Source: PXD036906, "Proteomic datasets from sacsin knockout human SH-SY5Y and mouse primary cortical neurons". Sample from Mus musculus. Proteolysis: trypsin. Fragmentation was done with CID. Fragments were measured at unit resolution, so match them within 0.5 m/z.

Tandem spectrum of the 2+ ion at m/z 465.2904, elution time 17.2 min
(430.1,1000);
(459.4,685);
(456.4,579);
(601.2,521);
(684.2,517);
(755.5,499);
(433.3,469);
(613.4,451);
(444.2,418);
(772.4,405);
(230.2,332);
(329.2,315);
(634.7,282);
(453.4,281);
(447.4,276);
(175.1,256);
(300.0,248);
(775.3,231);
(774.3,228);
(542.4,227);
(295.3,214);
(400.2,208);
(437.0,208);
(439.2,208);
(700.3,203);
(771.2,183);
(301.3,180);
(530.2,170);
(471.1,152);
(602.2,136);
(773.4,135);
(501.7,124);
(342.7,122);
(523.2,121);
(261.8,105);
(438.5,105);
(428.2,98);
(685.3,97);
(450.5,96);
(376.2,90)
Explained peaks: 175.1 y1 +R, 459.4 y5, 230.2 y5++, 530.2 y6 +A, 601.2 y7 +A, 329.2 b1 +[+229.1629]-V, 400.2 b2 +A, 542.4 b4 +AA, 613.4 b5 +A, 755.5 b7 +AA, 453.4 b3-H2O, 301.3 a1 or y7++, 456.4 precursor-H2O++, 602.2 y7 isotope
Possible peptides:
1. [+229.1629]-VAAAAAAR [0.99]
Monoisotopic mass: 928.5657 Da; Precursor mass error: +0.6 ppm; Matched intensity: 43%; Backbone bonds with an ion: 6 of 7; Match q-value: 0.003; Residues whose order the peaks leave open: none